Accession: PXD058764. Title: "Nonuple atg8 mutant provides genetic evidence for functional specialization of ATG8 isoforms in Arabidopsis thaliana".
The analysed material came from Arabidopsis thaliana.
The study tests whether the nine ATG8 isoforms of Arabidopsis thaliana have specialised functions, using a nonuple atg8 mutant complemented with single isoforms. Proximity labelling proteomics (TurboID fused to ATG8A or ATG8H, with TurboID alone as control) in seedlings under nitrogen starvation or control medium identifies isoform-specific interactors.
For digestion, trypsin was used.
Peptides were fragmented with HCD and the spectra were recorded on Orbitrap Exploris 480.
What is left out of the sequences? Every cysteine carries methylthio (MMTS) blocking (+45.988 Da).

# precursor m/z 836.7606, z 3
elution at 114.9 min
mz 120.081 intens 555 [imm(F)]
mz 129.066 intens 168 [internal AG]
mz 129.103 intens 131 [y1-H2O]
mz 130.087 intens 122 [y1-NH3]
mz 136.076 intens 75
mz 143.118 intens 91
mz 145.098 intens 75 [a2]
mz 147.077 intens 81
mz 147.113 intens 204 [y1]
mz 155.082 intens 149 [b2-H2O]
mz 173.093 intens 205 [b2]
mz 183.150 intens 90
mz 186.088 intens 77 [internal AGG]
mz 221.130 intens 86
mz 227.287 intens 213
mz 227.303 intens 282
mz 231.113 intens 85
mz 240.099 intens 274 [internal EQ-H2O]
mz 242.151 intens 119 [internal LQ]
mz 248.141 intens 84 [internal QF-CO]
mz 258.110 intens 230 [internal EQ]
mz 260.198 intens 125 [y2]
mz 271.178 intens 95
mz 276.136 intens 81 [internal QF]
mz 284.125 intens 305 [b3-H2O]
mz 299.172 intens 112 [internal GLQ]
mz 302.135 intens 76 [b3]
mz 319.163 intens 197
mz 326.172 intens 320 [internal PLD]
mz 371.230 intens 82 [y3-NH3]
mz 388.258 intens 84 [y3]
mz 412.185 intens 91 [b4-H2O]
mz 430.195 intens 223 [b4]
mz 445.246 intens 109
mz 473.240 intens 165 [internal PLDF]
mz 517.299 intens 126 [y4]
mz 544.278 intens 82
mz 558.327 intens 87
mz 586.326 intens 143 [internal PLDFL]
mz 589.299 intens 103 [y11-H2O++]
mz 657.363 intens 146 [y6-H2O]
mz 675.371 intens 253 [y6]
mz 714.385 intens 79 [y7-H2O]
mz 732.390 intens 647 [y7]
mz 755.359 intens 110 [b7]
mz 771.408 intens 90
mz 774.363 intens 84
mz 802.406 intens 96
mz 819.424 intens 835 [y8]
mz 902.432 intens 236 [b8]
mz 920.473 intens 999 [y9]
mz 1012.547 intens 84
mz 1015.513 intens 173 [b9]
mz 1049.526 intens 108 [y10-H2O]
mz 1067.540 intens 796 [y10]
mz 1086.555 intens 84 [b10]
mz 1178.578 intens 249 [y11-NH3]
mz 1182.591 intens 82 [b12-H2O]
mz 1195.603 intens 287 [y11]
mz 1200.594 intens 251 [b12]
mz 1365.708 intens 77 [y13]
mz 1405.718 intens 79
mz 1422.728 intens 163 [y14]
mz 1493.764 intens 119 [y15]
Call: ATEQPLDFLAGGLQFTSGGTEQIK - 0.99
Molecular formula: C111H174N28O38
Calculated monoisotopic mass: 2507.2544 Da
Precursor mass error: +2.2 ppm
Bond coverage: 19 of 23
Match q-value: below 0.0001
Order not shown by the fragments: A1-T2, P5-D7, G19-T20